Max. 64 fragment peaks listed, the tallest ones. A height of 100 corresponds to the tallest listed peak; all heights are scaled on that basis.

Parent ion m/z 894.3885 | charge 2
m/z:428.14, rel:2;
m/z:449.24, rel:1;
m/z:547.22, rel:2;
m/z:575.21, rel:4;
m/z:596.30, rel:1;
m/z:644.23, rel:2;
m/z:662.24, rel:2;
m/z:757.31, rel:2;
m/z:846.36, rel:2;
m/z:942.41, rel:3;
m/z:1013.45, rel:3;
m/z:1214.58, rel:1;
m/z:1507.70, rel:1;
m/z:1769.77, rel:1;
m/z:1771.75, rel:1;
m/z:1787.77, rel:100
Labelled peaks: y3 +HHR (449.24), y4 +F (596.30), y6 +C[+57.0215]W (942.41), y7 +A (1013.45), y11 (1507.70), b3 +C[+39.9949]HF (428.14), b4 +F (575.21), b5 +S (662.24), b7 +LA (846.36), b5-18 (644.23), b6-18 (757.31), precursor (1787.77)
Candidates:
1) C[+39.9949]HFFSLAC[+57.0215]WFHHR	0.75
2) another sequence or form	0.25
Precursor neutral mass: 1786.762 Da

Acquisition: The sample originates from Mus musculus. Experimental condition: material: kidney. Digested with trypsin. Recorded on timsTOF Pro. These are deconvoluted peaks, so an ion of higher charge, the precursor included, can appear at its 1+ m/z.